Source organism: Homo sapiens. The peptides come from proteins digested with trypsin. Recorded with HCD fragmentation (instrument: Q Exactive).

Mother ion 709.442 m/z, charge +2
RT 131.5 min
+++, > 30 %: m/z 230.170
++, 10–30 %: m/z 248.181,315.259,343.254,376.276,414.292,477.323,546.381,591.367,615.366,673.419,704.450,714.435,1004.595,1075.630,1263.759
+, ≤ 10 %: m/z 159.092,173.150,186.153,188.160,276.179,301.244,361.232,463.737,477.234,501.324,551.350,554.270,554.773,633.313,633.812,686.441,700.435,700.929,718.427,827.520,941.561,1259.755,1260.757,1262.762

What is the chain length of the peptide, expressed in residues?
The peptide has 9 residues.

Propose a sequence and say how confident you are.
1) [TMT6plex]-IASNVLNTK[TMT6plex]: 0.99

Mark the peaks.
230.170 → tag ion
315.259 → a1+
343.254 → b1+
376.276 → y1+
414.292 → b2+
477.323 → y2+
501.324 → b3+
591.367 → y3+
615.366 → b4+
686.441 → y4-H2O+
700.435 → prec-H2O++
700.929 → prec-NH3++
704.450 → y4+
714.435 → b5+
827.520 → b6+
941.561 → b7+
1004.595 → y7+
1075.630 → y8+

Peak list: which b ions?
b1, b2, b3, b4, b5, b6 and b7.

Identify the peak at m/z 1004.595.
Peak m/z 1004.595 -> y7+: the last 7 residues (SNVLNTK), charge 1+.